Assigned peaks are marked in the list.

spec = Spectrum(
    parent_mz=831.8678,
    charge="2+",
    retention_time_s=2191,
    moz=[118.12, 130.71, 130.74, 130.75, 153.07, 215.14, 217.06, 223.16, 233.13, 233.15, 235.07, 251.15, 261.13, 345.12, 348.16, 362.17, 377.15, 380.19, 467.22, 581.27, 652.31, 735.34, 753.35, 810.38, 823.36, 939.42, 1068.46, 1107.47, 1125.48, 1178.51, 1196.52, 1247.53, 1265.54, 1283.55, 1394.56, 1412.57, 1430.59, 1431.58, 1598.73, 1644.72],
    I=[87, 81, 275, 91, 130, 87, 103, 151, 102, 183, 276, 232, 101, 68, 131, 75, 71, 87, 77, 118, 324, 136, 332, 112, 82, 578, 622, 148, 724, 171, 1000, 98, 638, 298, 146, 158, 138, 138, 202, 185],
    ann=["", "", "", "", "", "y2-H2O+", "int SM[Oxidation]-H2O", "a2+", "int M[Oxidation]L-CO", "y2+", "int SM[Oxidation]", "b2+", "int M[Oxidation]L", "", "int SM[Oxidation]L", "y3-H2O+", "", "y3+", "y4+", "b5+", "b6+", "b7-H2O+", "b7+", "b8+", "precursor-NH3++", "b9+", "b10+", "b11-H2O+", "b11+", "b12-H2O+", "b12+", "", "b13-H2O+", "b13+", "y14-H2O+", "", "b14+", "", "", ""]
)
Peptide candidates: {"HISQDATGEEGASM[Oxidation]LT": "very strong"}
Calculated monoisotopic mass: 1661.7203 Da; Share of listed intensity explained: 82%; Backbone bonds with an ion: 11 of 15; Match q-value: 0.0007; Stretches of unproven order: H1-I2, S3-D5, L15-T16

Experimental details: The biological material was derived from Homo sapiens. Sample details: strain: Fibro-iPSC; material: cells; treatment: untreated; extract: MHC class I immunoprecipitation (W6/32). The peptides under study were measured in the absence of a protease digestion step. The instrument was Q Exactive HF.